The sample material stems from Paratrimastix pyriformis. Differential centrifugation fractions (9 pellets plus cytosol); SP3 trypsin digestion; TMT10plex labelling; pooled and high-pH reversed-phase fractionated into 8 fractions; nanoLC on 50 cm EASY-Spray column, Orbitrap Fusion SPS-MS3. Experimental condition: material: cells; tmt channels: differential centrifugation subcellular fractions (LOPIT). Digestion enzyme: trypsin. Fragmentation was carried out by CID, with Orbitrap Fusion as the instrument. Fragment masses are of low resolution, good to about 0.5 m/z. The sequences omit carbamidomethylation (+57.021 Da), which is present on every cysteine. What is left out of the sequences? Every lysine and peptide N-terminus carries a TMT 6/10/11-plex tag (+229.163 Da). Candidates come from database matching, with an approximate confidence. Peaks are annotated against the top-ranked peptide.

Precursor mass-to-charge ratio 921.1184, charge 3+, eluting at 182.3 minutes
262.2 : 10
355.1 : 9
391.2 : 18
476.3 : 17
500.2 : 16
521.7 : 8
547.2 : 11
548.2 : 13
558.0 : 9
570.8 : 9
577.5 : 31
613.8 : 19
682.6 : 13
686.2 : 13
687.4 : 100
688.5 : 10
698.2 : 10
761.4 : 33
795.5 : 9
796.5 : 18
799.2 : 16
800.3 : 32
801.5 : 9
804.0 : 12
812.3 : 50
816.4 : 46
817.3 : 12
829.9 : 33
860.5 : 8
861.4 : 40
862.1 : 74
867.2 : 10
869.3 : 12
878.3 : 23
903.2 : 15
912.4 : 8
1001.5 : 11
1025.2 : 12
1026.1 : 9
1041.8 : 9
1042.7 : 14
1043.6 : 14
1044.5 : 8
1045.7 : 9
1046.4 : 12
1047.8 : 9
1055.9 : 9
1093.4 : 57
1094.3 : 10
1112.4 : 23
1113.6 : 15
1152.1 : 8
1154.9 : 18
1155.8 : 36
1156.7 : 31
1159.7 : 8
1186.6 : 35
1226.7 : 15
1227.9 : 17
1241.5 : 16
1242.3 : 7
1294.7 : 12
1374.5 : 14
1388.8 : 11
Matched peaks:
- y2, 262.2
- y3, 391.2
- b2, 476.3
- b8^2, 521.7
- b3, 547.2
- y4, 577.5
- b11^2, 687.4
- b12^2, 761.4
- b6, 816.4
- b6 isotope, 817.3
- b14^2, 869.3
- y7, 878.3
- y8, 1025.2
- y8 isotope, 1026.1
- b8, 1042.7
- b18^2, 1093.4
- y9, 1112.4
- b10, 1226.7
- y10, 1241.5
- y10 isotope, 1242.3
Hits: {"FVAPTAPEALFFESFDDAWESR": 0.99}
PTMs: only the fixed ones
Chemical formula: C127[13C]4H182N27[15N]O38
Calculated monoisotopic mass: 2760.3274 Da
Intensity explained: 39%
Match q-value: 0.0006
From protein: Calnexin (PAPYR_413, A0ABQ8UVM9)
Position in protein: 459-480
Taxon: Paratrimastix pyriformis
Precursor neutral mass: 2760.333 Da
Order taken from the database: F1-V2, P4-A6, P7-E8, A9-L10, D16-A18, S21-R22